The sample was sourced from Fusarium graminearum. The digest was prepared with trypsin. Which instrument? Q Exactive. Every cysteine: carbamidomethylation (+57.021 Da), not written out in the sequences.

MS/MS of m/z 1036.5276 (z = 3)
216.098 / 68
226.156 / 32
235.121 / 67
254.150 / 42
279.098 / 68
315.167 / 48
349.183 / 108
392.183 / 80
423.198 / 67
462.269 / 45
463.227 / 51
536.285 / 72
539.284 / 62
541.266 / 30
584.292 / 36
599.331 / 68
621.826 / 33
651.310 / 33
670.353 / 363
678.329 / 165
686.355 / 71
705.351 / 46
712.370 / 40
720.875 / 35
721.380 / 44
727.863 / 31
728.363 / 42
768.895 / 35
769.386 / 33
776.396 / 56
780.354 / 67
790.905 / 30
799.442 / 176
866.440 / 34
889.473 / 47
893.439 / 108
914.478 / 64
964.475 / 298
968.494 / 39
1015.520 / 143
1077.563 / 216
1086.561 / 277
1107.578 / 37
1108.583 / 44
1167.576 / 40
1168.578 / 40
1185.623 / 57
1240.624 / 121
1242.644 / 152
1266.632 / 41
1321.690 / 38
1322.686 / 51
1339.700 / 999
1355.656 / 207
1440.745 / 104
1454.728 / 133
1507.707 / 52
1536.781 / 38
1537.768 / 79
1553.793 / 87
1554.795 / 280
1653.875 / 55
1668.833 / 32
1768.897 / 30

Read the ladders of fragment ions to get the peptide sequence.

Neutral precursor mass: 3106.561 Da, from m/z 1036.5276 at charge 3+.

The y-ion series, read from the C-terminus, with a start of 19.018 (water plus a proton):
y? 349.183: +330.165 = a gap that this step does not resolve
y? 462.269: +113.086 = L/I
y? 599.331: +137.062 = H
y? 686.355: +87.024 = S
y? 799.442: +113.087 = L/I
y? 914.478: +115.036 = D
y? 1015.520: +101.042 = T
y? 1086.561: +71.041 = A
y? 1185.623: +99.062 = V
y? 1242.644: +57.021 = G
y? 1339.700: +97.056 = P
y? 1440.745: +101.045 = T
y? 1554.795: +114.050 = N
y? 1653.875: +99.080 = V
Spacing between the final y ion and MH+: 1453.69 = a gap that this step does not resolve

We read the b series from the N-terminus, starting from a proton (1.007):
b? 423.198: +422.191 = a gap that this step does not resolve
b? 536.285: +113.087 = L/I
b? 651.310: +115.025 = D
b? 780.354: +129.044 = E
b? 893.439: +113.085 = L/I
b? 964.475: +71.036 = A
b? 1077.563: +113.088 = L/I
b? 1240.624: +163.061 = Y
b? 1355.656: +115.032 = D
b? 1454.728: +99.072 = V
b? 1553.793: +99.065 = V
b? 1768.897: +215.104 = a gap that may be N + T, or Q + S (this step gives no order)

Sequence with mass gaps: <gap 422.191>LDELALYDVVNTPGVATDLSHL<gap 330.165>. Any L could be I.

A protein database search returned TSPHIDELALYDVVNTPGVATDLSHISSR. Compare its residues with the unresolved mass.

The gap of 422.191 is TSPH, calculated 422.191.
The gap of 330.165 is SSR, calculated 330.165.
The peptide's calculated mass is 3106.557 Da.

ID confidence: near certain
Assigned peaks: int. NT (216.098); int. PH (235.121); int. PGV (254.150); int. YD (279.098); int. VNT (315.167); y3 (349.183); int. LYD (392.183); b4 (423.198); y4 (462.269); b5 (536.285); b10^2 (539.284); int. PGVATD (541.266); y5 (599.331); y12^2 (621.826); b6 (651.310); y13^2 (670.353); b12^2 (678.329); y6 (686.355); y14-NH3^2 (712.370); y14^2 (720.875); y14^2+i (721.380); b13^2 (727.863); b13^2+i (728.363); y15-H2O^2 (768.895); y15-NH3^2 (769.386); b7 (780.354); y7 (799.442); b8 (893.439); y8 (914.478); b9 (964.475); y9 (1015.520); b10 (1077.563); y10 (1086.561); y11 (1185.623); b11 (1240.624); y12 (1242.644); y13-H2O (1321.690); y13-NH3 (1322.686); y13 (1339.700); b12 (1355.656); y14 (1440.745); b13 (1454.728); y15-H2O (1536.781); y15-NH3 (1537.768); b14 (1553.793); y15 (1554.795); y16 (1653.875); b16 (1768.897)